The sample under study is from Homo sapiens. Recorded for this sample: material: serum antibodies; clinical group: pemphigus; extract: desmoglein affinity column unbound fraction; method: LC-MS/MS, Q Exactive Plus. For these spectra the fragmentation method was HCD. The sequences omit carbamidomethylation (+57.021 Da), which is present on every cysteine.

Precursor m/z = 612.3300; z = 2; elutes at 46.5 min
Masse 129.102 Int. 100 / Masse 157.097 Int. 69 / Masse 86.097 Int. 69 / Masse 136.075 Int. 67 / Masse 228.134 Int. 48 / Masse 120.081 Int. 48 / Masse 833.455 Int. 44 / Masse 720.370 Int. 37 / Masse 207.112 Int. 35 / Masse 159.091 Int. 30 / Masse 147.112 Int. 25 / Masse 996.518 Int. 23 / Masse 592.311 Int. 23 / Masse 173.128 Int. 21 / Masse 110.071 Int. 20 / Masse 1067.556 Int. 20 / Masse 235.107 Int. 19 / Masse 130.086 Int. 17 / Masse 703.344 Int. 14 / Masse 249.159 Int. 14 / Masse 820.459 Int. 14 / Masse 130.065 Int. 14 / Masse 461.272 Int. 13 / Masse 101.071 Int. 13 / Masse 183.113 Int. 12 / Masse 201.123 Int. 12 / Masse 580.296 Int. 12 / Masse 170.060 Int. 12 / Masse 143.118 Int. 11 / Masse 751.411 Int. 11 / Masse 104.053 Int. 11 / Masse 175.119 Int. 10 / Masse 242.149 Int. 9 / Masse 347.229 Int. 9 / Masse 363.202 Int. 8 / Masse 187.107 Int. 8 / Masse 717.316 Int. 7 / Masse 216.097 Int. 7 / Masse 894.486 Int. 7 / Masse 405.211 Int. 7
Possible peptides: {"(carb)-IAYLQMNSLK": "90%"}
Backbone bonds with an ion: 8 of 9; Source protein: Immunoglobulin heavy variable 3-49 (IGHV3-49, A0A0A0MS15); Protein positions: 99-108; Observed mass: 1222.645 Da; Order not shown by the fragments: S8-L9
Marked peaks: 86.097: immonium L/I, 101.071: immonium Q, 104.053: immonium M, 129.102: a1+, 130.086: y1-NH3+, 136.075: immonium Y, 147.112: y1+, 157.097: b1+, 173.128: internal SL-CO, 183.113: internal SL-H2O, 201.123: internal SL, 207.112: internal AY-CO, 228.134: b2+, 235.107: internal AY, 242.149: internal LQ, 347.229: y3+, 363.202: a3+, 405.211: internal YLQ, 461.272: y4+, 592.311: y5+, 703.344: y6-NH3+, 720.370: y6+, 833.455: y7+, 996.518: y8+, 1067.556: y9+